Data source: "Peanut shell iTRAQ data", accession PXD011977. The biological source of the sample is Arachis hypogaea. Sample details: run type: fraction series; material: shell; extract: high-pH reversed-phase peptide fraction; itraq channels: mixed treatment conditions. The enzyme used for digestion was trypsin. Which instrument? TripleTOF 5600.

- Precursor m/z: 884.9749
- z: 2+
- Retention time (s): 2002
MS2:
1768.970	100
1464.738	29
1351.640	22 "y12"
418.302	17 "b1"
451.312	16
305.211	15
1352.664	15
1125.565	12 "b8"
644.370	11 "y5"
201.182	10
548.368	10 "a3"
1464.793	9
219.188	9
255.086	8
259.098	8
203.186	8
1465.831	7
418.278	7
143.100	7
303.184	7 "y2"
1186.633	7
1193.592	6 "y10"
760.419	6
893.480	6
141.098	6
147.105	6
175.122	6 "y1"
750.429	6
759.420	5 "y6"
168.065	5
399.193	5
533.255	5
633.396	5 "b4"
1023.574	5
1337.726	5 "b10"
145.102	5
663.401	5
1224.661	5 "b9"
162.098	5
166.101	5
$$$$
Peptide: (itraq8)-IGTGFTEDVLEQR (firm)
PTMs: an iTRAQ 8-plex tag on the N-terminus
Formula: C70[13C]7H125N20[15N]O26
Theoretical neutral mass: 1767.9310 Da
Precursor mass error: +2.4 ppm
Matched intensity: 26%
Cleavages seen: 9 of 12
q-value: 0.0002
Precursor neutral mass: 1767.935 Da